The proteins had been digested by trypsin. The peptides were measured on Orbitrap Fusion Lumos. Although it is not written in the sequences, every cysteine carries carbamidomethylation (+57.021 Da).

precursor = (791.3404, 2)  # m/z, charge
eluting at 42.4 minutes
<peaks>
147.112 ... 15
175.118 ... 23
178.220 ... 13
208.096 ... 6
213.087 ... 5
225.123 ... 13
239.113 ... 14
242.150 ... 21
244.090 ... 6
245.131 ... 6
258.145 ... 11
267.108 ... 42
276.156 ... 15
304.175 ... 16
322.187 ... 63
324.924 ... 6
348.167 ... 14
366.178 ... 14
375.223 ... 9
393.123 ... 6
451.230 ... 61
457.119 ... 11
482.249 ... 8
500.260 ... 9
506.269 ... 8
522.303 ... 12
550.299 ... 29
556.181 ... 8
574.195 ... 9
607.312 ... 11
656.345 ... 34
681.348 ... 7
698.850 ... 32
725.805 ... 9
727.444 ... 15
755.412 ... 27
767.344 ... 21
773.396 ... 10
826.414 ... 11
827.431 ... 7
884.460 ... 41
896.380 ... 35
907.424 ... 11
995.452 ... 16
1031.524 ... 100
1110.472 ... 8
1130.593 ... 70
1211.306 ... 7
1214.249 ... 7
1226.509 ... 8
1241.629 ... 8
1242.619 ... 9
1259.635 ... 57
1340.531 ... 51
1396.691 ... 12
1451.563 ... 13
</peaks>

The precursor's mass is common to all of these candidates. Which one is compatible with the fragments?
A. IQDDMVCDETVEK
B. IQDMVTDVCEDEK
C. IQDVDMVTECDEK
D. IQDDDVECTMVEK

Option D. Series b and y, matched ions: 6 for A, 4 for B, 4 for C and 11 for D.

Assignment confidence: very high
Fragment ions: 147.112 (y1), 276.156 (y2), 375.223 (y3), 506.269 (y4), 607.312 (y5), 767.344 (y6), 896.380 (y7), 995.452 (y8), 1110.472 (y9), 1340.531 (y11), 242.150 (b2), 258.145 (y2-H2O), 1451.563 (y12-NH3), 225.123 (b2-NH3), 393.123 (int CTM)